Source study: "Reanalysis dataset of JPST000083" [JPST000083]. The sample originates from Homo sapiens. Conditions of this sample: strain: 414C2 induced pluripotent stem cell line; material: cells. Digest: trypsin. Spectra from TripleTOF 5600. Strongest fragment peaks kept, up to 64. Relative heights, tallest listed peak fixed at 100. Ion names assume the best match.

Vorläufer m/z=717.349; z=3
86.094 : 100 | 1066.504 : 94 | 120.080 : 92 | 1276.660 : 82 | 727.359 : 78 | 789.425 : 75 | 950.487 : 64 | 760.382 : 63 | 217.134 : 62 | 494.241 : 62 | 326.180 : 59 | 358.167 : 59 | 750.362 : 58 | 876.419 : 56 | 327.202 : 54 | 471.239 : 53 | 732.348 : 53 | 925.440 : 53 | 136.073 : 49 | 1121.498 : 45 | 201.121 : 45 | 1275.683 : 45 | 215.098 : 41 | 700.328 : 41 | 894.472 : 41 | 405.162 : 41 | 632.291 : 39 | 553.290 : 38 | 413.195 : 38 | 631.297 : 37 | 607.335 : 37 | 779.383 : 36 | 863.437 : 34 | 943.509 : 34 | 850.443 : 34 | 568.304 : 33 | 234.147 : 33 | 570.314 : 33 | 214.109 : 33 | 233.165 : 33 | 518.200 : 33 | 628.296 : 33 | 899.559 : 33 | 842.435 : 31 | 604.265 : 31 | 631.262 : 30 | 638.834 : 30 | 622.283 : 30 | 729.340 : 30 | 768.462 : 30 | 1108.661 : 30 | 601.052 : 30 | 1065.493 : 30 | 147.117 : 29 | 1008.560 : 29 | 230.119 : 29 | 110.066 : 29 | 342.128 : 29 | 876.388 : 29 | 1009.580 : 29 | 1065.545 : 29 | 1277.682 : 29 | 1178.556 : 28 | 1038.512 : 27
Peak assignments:
L/I immonium: 86.094
F immonium: 120.080
y13++: 760.382
b3: 358.167
y6: 750.362
b4: 471.239
y6-H2O: 732.348
a2: 201.121
internal-C[Carbamidomethyl]PF: 405.162
y7: 863.437
y2: 234.147
y5-H2O: 604.265
y5: 622.283
y9: 1065.493
y1: 147.117
y10: 1178.556
Best candidate: VEELC[Carbamidomethyl]PFPLDSLQQEMSK, probable, 90%
Elemental formula: C93H148N22O32S2
Bonds covered: 10 of 17
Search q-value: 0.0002
Precursor neutral mass: 2149.025 Da
Order not shown by the fragments: V1-E3, P6-P8, D10-S11, Q14-M16